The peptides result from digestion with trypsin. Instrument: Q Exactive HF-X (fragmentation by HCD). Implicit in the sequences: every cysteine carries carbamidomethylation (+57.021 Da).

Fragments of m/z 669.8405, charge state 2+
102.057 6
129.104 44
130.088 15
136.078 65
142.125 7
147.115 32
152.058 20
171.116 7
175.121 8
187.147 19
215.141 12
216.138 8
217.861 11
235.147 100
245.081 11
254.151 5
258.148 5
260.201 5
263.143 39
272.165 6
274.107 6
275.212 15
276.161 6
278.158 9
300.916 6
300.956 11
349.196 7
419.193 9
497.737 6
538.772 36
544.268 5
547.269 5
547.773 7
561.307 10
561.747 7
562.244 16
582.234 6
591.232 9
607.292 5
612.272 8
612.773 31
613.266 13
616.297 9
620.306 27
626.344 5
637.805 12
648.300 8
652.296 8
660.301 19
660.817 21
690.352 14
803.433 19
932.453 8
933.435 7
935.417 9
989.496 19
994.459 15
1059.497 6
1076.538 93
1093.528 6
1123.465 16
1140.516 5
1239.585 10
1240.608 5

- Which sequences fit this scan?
  VYSGELENGDKK (confident)

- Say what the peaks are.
  m/z 102.057: immonium E
m/z 129.104: y1-H2O
m/z 130.088: y1-NH3
m/z 136.078: immonium Y
m/z 147.115: y1
m/z 235.147: a2
m/z 263.143: b2
m/z 274.107: internal SGE
m/z 275.212: y2
m/z 538.772: y10++
m/z 561.307: y5
m/z 620.306: y11++
m/z 690.352: y6
m/z 803.433: y7
m/z 989.496: y9
m/z 1076.538: y10

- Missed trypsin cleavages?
  1, on the C-terminal side of K11.

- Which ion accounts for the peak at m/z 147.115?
  Assignment for m/z 147.115: y1, i.e. the last residue (K), charge 1+.

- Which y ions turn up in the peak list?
  y1, y2, y5, y6, y7, y9, y10 and y11.